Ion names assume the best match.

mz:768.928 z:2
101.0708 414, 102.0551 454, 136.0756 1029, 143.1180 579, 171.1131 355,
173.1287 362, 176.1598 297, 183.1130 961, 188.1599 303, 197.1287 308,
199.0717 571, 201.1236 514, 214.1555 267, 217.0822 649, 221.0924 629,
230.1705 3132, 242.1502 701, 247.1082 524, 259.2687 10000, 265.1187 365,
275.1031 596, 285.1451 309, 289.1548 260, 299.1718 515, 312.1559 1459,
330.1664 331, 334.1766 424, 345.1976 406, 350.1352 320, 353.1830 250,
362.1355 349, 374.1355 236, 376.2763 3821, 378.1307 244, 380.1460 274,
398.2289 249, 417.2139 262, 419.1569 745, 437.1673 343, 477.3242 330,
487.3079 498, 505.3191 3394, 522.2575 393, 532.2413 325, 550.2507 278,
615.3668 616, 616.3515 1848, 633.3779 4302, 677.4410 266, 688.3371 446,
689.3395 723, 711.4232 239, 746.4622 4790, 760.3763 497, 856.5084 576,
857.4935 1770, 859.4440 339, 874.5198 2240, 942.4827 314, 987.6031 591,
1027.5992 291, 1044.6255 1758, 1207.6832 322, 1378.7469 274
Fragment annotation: 101.0708 = imm(Q), 102.0551 = imm(E), 136.0756 = imm(Y), 143.1180 = internal GL-CO, 171.1131 = internal GL, 173.1287 = a2, 183.1130 = b2-H2O, 199.0717 = internal SE-H2O, 201.1236 = b2, 214.1555 = internal LQ-CO, 217.0822 = internal SE, 221.0924 = internal YG, 230.1705 = tag ion, 242.1502 = internal LQ, 299.1718 = internal GLQ, 312.1559 = b3-H2O, 330.1664 = b3, 334.1766 = internal YGL, 350.1352 = internal EYG, 362.1355 = internal SEY-H2O, 376.2763 = y1, 380.1460 = internal SEY, 437.1673 = internal SEYG, 487.3079 = y2-H2O, 505.3191 = y2, 522.2575 = a5, 532.2413 = b5-H2O, 550.2507 = b5, 615.3668 = y3-H2O, 616.3515 = y3-NH3, 633.3779 = y3, 746.4622 = y4, 856.5084 = y5-H2O, 857.4935 = y5-NH3, 874.5198 = y5, 987.6031 = y6, 1027.5992 = y7-NH3, 1044.6255 = y7, 1207.6832 = y8
Likeliest peptide: LSEYGLQLQEK(+229.16)
Reliability: secure
Could also be: none close
Mods: a TMT 6/10/11-plex tag on K11
Formula: C66[13C]4H114N15[15N]O22
Matched intensity: 69%
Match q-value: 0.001
Protein: Small ribosomal subunit protein uS4 (rpsD, P21466)
Observed mass: 1535.841 Da
Order not fixed by the main ion series: L1-S2

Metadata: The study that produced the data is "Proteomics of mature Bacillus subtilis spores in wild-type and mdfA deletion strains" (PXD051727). This sample is of Bacillus subtilis PY79 origin. Experimental condition: strain: PY79; material: mature spores; extract: high pH reversed-phase peptide fraction; fraction: 2. The protease here was trypsin. MS used: Orbitrap Fusion.